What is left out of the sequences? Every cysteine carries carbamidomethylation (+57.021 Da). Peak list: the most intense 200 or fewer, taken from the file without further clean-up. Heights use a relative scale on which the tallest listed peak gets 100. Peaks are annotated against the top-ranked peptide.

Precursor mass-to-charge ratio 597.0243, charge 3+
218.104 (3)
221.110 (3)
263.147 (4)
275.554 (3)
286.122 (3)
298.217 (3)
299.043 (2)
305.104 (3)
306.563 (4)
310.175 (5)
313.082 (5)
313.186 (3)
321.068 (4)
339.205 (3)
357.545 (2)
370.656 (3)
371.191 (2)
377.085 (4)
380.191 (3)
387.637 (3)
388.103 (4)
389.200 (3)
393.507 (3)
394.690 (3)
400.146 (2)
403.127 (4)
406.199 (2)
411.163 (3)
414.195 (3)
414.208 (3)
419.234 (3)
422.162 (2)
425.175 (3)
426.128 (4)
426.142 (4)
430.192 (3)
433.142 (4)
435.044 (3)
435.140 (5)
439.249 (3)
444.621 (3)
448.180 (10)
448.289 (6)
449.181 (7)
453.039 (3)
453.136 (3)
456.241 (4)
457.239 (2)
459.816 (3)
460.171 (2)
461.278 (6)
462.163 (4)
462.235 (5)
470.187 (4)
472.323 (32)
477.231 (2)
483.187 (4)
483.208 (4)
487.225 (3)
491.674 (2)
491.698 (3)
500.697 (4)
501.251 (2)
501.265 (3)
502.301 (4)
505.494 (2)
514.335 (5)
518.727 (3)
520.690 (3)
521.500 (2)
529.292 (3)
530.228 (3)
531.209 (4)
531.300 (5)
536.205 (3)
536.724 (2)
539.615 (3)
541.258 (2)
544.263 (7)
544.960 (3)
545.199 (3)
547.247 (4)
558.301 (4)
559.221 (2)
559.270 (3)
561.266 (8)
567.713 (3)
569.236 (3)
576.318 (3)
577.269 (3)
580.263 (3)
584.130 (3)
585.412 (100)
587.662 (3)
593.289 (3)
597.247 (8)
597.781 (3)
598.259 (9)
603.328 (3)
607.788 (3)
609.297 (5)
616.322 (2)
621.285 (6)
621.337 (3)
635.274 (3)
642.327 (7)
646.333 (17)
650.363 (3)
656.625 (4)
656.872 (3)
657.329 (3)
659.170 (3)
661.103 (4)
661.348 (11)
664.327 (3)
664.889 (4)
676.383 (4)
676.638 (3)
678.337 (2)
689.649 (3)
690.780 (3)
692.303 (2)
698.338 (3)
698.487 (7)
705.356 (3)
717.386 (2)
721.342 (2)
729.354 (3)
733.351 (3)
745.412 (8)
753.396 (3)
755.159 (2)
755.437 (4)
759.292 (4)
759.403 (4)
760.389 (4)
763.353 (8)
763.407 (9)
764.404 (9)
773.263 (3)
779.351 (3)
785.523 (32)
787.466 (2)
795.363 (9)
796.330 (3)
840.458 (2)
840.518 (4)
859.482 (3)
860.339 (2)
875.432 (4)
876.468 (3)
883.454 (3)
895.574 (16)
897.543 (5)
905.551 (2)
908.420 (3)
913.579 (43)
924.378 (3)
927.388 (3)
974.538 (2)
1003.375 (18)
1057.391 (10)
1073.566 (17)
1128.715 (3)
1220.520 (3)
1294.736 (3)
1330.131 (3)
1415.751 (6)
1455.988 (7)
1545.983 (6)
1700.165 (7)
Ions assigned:
298.217  b3
448.289  y8-H2O^2+
457.239  NTIQ internal
461.278  b4
472.323  y4
585.412  y5
664.889  y12^2+
698.487  y6
763.407  b7
785.523  y7
876.468  b8
895.574  y8-H2O
913.579  y8
1073.566  b10-H2O
Proposed sequence: VVVYSNTIQSIIAIIR [0.99]
Modifications: none
Chemical formula: C82H141N21O23
Calculated mass: 1788.0509 Da
Backbone bonds with an ion: 8 of 15
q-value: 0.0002
Source protein: Guanine nucleotide-binding protein G(i) subunit alpha-3 (GNAI3, P08754)
Residues: 71-86
Organism: Homo sapiens
Precursor neutral mass: 1788.051 Da

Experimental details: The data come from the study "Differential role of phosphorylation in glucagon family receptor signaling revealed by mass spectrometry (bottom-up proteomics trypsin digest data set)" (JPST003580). Taxonomy: Homo sapiens. The sample: strain: FreeStyle 293-F; material: cells; treatment: vehicle (DMSO); time: 10 min. Proteins were subjected to digestion with trypsin.